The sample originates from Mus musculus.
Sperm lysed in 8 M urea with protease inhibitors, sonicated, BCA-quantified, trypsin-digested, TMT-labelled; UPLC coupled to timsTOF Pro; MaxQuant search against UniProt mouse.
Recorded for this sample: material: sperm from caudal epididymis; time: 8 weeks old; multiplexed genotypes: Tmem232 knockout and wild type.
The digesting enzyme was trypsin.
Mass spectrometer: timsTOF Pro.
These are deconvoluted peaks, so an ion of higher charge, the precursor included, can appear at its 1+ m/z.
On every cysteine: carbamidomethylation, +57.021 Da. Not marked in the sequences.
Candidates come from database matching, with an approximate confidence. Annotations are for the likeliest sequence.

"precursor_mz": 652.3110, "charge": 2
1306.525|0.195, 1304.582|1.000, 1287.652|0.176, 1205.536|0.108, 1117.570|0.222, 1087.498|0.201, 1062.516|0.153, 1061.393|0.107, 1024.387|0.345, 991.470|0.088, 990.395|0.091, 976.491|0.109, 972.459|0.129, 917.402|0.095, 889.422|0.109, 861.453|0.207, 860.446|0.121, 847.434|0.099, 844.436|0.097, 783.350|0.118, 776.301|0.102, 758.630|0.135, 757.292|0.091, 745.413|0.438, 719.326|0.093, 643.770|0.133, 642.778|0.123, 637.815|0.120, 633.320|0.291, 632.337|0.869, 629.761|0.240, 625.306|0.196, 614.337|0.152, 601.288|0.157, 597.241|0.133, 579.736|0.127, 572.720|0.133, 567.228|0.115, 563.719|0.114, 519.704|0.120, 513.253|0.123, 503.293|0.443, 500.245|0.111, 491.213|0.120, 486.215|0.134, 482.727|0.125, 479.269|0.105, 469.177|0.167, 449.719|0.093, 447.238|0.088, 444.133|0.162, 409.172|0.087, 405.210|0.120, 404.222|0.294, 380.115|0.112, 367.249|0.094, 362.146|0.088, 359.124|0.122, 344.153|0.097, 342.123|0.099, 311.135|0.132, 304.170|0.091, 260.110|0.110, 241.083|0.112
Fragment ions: 311.135 = b3-H2O+ | 404.222 = y3+ | 503.293 = y4+ | 614.337 = y5-H2O+ | 632.337 = y5+ | 745.413 = y6+ | 860.446 = y7+
Assignment: EAQDDLEVTQR (0.99)
Modified residues: none; Calculated monoisotopic mass: 1302.6052 Da; Precursor mass error: +1.7 ppm; Bonds covered: 5 of 10; Organism: Mus musculus; Precursor neutral mass: 1302.607 Da; Order taken from the database: E1-D4, T9-R11